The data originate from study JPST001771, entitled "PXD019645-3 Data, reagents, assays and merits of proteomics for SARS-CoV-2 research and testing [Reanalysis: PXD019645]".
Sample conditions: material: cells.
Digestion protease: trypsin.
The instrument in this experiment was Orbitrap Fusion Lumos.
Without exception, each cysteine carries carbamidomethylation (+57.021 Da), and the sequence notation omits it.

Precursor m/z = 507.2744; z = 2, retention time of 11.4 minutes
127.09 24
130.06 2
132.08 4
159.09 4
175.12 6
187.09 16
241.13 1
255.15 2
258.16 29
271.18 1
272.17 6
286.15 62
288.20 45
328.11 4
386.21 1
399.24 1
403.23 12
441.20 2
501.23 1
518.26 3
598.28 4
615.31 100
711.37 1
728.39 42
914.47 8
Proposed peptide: VWIPDDLR
Assignment confidence: very high
Modified residues: none
Molecular formula: C47H72N12O13
Precursor error: +0.1 ppm
Explained intensity: 86%
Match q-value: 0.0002
Precursor neutral mass: 1012.534 Da
Ion assignments: W immonium = 159.09, y1 = 175.12, a2 = 258.16, y2-NH3 = 271.18, b2 = 286.15, y2 = 288.20, internal PDD = 328.11, y3-NH3 = 386.21, b3 = 399.24, y3 = 403.23, internal IPDD = 441.20, y4-NH3 = 501.23, y4 = 518.26, y5-NH3 = 598.28, y5 = 615.31, y6-NH3 = 711.37, y6 = 728.39, y7 = 914.47